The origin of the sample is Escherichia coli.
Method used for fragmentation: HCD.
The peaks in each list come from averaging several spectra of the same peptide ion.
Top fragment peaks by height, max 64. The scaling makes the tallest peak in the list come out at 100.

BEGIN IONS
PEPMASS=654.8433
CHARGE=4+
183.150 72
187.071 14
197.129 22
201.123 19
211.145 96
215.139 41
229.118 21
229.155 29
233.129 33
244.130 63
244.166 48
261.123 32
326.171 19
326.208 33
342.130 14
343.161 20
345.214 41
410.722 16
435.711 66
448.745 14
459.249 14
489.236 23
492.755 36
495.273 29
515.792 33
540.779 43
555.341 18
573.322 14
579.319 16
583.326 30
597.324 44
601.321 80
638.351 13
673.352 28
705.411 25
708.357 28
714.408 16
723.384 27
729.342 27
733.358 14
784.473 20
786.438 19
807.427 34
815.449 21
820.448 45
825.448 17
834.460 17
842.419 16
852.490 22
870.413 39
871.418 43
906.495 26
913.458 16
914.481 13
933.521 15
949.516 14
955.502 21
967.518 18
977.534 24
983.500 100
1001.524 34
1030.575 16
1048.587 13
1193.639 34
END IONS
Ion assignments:
y2	244.166
int. LDP	326.171
int. NLD	343.161
y8-H2O^2	448.745
y9-NH3^2	492.755
y6	673.352
y7	786.438
y8	914.481
y9	1001.524
Proposed peptide: ATLKPEGQ[+15.9949]AALDQLYSQLSNLDPK [90%]
Chemical formula: C114H186N30O40; Calculated monoisotopic mass: 2615.3443 Da; Share of listed intensity explained: 12%; Bond coverage: 5 of 23; Organism: Escherichia coli